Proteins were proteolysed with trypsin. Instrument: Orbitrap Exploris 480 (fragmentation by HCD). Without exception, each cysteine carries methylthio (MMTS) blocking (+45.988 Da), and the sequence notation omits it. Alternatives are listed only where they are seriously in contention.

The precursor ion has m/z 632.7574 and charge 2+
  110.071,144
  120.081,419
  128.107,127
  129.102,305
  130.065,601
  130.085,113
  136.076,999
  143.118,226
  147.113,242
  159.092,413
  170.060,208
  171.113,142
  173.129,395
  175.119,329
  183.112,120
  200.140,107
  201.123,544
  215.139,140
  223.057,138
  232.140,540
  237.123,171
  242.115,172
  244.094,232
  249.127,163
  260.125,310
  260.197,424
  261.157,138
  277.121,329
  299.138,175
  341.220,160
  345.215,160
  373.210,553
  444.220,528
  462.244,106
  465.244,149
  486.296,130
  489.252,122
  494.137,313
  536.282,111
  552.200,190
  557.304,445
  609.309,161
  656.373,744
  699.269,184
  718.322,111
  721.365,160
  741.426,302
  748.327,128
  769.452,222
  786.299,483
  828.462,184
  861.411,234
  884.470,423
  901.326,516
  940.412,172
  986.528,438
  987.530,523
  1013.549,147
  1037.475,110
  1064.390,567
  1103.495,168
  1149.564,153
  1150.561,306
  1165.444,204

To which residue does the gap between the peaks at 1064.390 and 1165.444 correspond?
A gap of 101.054 fits threonine (T), residue mass 101.048.

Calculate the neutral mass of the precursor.
1263.500 Da, which is the difference m/z − 1.00728 multiplied by 2.

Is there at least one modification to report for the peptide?
No modification to report.

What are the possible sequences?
{"VTYDSFCNNR": "firm"}

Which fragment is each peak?
imm F 120.08; imm Y 136.08; a2 173.13; y1 175.12; b2-H2O 183.11; b2 201.12; y4 552.20; y5 699.27; y6 786.30; y7 901.33; y8 1064.39; y9 1165.44
Probably mixed in: CTQDIVLPDGR (2+, m/z 631.80): y2 232.14; y4 444.22; b4 494.14; y5 557.30; y6 656.37; y7 769.45